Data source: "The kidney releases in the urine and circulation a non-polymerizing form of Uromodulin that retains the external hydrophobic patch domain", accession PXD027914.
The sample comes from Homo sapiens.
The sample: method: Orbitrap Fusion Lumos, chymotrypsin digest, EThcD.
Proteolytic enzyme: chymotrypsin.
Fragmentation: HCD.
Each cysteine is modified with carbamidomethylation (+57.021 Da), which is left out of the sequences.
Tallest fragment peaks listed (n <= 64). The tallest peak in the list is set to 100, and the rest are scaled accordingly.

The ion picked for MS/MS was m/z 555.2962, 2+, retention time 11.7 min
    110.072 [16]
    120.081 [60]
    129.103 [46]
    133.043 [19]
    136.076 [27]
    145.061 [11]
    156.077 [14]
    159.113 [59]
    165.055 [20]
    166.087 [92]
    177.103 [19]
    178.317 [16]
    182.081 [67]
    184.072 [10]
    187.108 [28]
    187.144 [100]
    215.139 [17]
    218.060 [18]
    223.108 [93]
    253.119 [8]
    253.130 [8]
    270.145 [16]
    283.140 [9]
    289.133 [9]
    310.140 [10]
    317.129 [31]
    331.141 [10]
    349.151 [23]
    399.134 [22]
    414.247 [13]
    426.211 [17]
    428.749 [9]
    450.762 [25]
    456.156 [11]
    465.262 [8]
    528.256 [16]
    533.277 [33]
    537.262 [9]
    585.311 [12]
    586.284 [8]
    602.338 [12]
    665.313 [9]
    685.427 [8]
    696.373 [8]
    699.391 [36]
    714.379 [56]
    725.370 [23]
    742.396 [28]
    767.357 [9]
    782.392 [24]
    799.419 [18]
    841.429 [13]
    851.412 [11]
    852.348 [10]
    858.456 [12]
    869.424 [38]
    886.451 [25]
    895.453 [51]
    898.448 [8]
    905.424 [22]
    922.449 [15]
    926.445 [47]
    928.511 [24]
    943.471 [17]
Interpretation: TIKKDVDGAY, probability 0.99
Molecular formula: C49H80N12O17; Monoisotopic mass: 1108.5764 Da; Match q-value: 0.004; Source protein: Keratin, type II cytoskeletal 1 (KRT1, P04264); Organism: Homo sapiens; Neutral mass: 1108.578 Da; Order not fixed by the main ion series: T1-I2, K4-V6
Annotated peaks:
- a2, 187.144
- y1, 182.081
- y8, 895.453
- Imm-Y, 136.076
- b9, 928.511
- b2, 215.139
- y3, 310.140
- y7, 767.357
- b6, 685.427
- y2, 253.119